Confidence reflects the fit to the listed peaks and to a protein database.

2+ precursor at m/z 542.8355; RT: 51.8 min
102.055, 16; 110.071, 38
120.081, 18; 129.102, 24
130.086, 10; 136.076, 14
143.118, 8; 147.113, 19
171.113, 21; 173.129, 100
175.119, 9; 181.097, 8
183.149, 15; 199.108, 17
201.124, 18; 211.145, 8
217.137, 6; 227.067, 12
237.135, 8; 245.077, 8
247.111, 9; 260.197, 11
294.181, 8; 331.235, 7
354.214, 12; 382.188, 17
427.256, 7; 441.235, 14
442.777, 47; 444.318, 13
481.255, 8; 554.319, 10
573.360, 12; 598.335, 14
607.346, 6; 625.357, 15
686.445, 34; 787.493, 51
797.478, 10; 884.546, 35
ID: SLPTIELALK - 99%
Modified residues: none
Monoisotopic mass: 1083.6540 Da
Bonds covered: 8 of 9
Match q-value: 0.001
Neutral mass: 1083.656 Da
Termini: one end was not made by the enzyme
Ion assignments:
ion	m/z
imm(E)	102.055
y1-H2O	129.102
y1-NH3	130.086
y1	147.113
PT-CO internal	171.113
a2	173.129
PT-H2O internal	181.097
LP-CO internal	183.149
PT internal	199.108
b2	201.124
LP internal	211.145
y2	260.197
y3	331.235
IELA internal	427.256
PTIE internal	441.235
y8^2+	442.777
y4	444.318
PTIEL internal	554.319
y5	573.360
PTIELA internal	625.357
y6	686.445
y7	787.493
y8	884.546

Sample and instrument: For digestion, trypsin was used. Note that fragmentation was by HCD.